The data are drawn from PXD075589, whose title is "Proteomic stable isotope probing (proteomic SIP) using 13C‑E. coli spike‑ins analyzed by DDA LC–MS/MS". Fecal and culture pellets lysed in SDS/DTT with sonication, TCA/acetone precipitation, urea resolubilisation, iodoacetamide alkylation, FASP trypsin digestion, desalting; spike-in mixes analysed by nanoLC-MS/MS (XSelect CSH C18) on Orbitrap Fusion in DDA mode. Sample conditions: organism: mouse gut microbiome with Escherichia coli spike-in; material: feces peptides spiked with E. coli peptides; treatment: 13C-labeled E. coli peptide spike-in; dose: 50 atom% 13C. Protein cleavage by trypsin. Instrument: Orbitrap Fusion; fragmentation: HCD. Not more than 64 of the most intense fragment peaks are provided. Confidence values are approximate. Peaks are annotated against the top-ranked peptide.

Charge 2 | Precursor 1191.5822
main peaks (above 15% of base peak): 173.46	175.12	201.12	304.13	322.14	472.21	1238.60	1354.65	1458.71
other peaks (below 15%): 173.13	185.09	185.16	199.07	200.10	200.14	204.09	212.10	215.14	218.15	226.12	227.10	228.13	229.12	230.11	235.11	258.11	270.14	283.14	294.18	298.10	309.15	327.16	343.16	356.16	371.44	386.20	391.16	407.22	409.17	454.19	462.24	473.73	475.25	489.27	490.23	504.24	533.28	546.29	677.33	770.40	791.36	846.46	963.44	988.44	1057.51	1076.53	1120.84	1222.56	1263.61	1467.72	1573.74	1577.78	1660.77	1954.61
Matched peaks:
y4 475.25
y5 +A 546.29
y6 +M 677.33
y7 +N 791.36
y10 +LTA 1076.53
y14 1458.71
y15 +D 1573.74
y16 +S 1660.77
b3 +ASY 322.14
y3-H2O 386.20
b3-H2O 304.13
b5-H2O 504.24
Best match: ASYISVTSDPVADLTANMAAEQK, 90%
Modifications: none
Theoretical neutral mass: 2381.1421 Da
Precursor error: +3.3 ppm
Share of listed intensity explained: 24%
Bonds covered: 9 of 22
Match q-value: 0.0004
Stretches of unproven order: A1-Y3, I4-T7, P10-D13, L14-A16, A20-K23